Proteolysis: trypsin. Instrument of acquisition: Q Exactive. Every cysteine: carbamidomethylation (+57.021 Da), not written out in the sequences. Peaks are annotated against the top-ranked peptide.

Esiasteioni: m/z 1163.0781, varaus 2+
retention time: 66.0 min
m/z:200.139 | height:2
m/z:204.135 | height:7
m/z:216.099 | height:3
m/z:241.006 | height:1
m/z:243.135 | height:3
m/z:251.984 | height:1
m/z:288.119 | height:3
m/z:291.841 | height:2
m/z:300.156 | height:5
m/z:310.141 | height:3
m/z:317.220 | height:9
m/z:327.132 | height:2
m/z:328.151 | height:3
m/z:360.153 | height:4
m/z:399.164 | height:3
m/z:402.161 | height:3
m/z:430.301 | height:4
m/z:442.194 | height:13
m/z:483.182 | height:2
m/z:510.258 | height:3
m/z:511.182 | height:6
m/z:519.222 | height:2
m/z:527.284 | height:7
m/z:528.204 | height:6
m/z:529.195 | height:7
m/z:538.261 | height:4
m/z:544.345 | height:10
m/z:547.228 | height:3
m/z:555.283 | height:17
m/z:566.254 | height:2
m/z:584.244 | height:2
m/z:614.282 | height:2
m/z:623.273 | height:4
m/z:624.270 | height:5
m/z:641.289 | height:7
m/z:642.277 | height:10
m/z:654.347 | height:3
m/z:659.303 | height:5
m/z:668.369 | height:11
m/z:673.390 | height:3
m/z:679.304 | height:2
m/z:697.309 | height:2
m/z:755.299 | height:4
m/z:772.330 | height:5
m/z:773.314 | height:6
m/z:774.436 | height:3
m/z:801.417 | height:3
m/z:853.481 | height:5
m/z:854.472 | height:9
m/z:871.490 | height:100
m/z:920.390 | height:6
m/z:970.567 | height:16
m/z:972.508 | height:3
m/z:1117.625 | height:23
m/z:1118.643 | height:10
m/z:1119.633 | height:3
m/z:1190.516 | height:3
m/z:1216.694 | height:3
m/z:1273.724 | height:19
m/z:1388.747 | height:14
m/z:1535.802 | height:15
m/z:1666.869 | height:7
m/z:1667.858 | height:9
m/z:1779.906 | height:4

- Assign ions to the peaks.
  y(2) 204.14; y(3) 317.22; y(4) 430.30; y(5) 544.35; y(6) 673.39; y(7) 774.44; y(8) 871.49; y(9) 970.57; y(10) 1117.63; y(11) 1216.69; y(12) 1273.72; y(13) 1388.75; y(14) 1535.80; y(15) 1666.87; b(4) 360.15; b(7) 659.30; y(8)-18 853.48; y(8)-17 854.47; b(5)-18 399.16; b(6)-18 528.20; b(6)-17 529.20; b(7)-18 641.29; b(7)-17 642.28; b(8)-18 772.33; b(8)-17 773.31; b(9)-17 920.39; b(12)-18 1190.52; internal-NT 216.10; internal-EL 243.14; internal-TGE 288.12; internal-GEL 300.16; internal-PTE-18 310.14; internal-PTE 328.15; internal-NTGE 402.16; internal-PTEN 442.19; internal-PTENI 555.28

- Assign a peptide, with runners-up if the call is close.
  GSNTGELMFDGVFVPTENILGK 99%

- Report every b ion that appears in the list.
  b4 and b7.